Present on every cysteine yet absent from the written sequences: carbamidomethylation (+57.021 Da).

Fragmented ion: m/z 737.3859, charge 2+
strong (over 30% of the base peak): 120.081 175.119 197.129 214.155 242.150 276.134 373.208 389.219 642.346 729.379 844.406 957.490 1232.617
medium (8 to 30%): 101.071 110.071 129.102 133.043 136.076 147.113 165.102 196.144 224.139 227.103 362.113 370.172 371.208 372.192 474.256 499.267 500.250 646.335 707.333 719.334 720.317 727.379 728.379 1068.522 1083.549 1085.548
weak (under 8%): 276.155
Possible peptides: {"QLFQLDSPATPEK": 0.99}
PTMs: none
Formula: C66H104N16O22
Matched intensity: 80%
Cleavages seen: 10 of 12
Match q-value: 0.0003
Protein: Xanthine dehydrogenase/oxidase (Xdh, Q00519)
Residues: 1295-1307
Measured neutral mass: 1472.757 Da
Stretches of unproven order: Q1-L2, P8-A9
Ion assignments: 147.113 = y1 | 276.155 = y2 | 373.208 = y3 | 474.256 = y4 | 642.346 = y6 | 729.379 = y7 | 844.406 = y8 | 957.490 = y9 | 1085.548 = y10 | 1232.617 = y11 | 242.150 = b2 | 389.219 = b3 | 129.102 = y1-H2O | 1068.522 = y10-NH3 | 224.139 = b2-H2O | 371.208 = b3-H2O | 372.192 = b3-NH3 | 499.267 = b4-H2O | 500.250 = b4-NH3 | 727.379 = b6-H2O | 1083.549 = b10-H2O | 101.071 = a1 | 214.155 = a2 | 728.379 = prec-H2O^2 | 227.103 = internal PE | 276.134 = internal FQ | 120.081 = Imm-F

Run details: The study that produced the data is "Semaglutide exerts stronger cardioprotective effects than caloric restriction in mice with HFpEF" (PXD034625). The sample material stems from Mus musculus. Conditions of this sample: material: blood plasma. The enzyme used for digestion was trypsin. The data were collected using HCD fragmentation.